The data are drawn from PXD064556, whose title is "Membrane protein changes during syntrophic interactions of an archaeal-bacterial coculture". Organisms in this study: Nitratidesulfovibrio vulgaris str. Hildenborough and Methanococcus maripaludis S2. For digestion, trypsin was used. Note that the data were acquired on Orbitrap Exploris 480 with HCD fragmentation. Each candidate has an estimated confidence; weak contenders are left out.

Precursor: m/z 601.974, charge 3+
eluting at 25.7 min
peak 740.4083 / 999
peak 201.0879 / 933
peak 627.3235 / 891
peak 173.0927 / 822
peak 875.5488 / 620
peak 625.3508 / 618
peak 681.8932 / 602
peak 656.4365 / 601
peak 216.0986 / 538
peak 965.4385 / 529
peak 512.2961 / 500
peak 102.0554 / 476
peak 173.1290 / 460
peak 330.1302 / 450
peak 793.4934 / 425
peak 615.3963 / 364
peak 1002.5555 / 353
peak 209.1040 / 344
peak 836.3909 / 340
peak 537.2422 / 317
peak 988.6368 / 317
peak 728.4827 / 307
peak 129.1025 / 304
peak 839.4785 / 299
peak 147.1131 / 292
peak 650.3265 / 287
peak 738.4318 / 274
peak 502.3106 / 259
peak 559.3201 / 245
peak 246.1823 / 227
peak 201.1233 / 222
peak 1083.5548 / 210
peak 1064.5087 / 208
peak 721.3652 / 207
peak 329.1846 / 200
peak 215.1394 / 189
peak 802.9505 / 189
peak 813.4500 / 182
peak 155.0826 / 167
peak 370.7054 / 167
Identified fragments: y4 at 512.2961 | y5 at 627.3235 | y6 at 740.4083 | y6++ at 370.7054 | y7 at 839.4785 | y9 at 1083.5548 | b2 at 209.1040 | b5 at 537.2422 | b6 at 650.3265 | b7 at 721.3652 | b8 at 836.3909 | b9 at 965.4385 | b10 at 1064.5087 | immonium E at 102.0554
Best match: AHAQELADEVIDSHIR
Est. probability: 0.99
Formula: C76H122N24O27 | Matched intensity: 36% | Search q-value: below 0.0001 | Protein's organism: Nitratidesulfovibrio vulgaris | Observed mass: 1802.900 Da | Order not shown by the fragments: A1-H2, A3-E5, S13-R16
Probably co-isolated: SQIFLLAAGRK, 2+, precursor 602.37. Ions: y1 at 147.1131 | b2 at 216.0986 | b3 at 329.1846 | y5 at 502.3106 | y6 at 615.3963 | y7 at 728.4827 | y8 at 875.5488 | y9 at 988.6368